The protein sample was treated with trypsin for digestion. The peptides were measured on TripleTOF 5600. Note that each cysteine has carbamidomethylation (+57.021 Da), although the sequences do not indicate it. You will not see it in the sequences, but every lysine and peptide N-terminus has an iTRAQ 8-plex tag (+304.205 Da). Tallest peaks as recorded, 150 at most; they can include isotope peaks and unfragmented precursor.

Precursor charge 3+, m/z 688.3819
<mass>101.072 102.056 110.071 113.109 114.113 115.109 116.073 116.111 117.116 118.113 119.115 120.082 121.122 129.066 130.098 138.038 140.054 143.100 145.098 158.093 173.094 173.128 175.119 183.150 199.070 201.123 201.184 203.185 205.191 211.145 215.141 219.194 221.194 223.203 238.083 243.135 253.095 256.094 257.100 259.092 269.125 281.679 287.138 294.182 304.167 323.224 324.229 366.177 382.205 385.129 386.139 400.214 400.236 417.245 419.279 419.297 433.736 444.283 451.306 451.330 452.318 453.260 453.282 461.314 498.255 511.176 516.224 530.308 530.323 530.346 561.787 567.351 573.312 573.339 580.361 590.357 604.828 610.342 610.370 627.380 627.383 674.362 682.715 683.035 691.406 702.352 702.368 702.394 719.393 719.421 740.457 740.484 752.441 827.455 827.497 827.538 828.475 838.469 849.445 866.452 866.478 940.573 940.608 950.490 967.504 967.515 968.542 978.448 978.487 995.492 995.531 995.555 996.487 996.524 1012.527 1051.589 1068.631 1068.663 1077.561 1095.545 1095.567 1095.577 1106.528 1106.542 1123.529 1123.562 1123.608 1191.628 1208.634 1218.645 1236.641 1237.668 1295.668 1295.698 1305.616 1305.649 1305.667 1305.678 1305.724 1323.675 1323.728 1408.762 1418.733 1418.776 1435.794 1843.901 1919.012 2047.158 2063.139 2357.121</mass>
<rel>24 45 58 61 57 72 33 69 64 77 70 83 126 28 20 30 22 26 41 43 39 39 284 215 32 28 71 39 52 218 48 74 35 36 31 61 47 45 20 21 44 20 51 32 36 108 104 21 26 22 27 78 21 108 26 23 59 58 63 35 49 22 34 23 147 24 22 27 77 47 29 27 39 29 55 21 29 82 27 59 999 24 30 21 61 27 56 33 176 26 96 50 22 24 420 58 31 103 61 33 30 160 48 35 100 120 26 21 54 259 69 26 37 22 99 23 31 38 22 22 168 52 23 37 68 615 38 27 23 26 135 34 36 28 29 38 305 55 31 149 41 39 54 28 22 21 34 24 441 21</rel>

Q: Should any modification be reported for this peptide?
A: No modification to report.

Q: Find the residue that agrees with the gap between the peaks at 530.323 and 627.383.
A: Spacing 97.060 -> proline (P), residue mass 97.053.

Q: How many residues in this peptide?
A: Residue count: 14.

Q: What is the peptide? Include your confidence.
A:
1. REEFEQLSIPILER (0.99)

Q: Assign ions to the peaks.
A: 113.109 [reporter ion], 114.113 [reporter ion], 115.109 [reporter ion], 116.111 [reporter ion], 117.116 [reporter ion], 118.113 [reporter ion], 119.115 [reporter ion], 121.122 [reporter ion], 158.093 [y1-NH3], 173.128 [int(LS-CO)], 175.119 [y1], 183.150 [int(IP-CO)], 201.123 [int(LS)], 211.145 [int(IP)], 259.092 [int(EE)], 287.138 [y2-NH3], 304.167 [y2], 400.214 [y3-NH3], 417.245 [y3], 433.736 [b4++], 461.314 [b1], 498.255 [b5++], 530.323 [y4], 573.339 [b2-NH3], 590.357 [b2], 610.342 [y5-NH3], 627.383 [y5], 682.715 [precursor-NH3+++], 691.406 [a3], 702.368 [b3-NH3], 719.393 [b3], 740.457 [y6], 827.497 [y7], 838.469 [a4], 849.445 [b4-NH3], 866.478 [b4], 940.573 [y8], 967.504 [a5], 978.487 [b5-NH3], 995.492 [b5], 1051.589 [y9-NH3], 1068.631 [y9], 1095.567 [a6], 1106.542 [b6-NH3], 1123.562 [b6], 1218.645 [b7-H2O], 1236.641 [b7], 1305.678 [b8-H2O], 1323.675 [b8], 1418.776 [b9-H2O], 2063.139 [precursor]

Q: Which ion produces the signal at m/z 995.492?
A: m/z 995.492, ion b5, the first 5 residues (REEFE), charge 1+.

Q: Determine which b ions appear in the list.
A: b1, b2, b3, b4, b5, b6, b7 and b8.

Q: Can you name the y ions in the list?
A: y1, y2, y3, y4, y5, y6, y7, y8 and y9.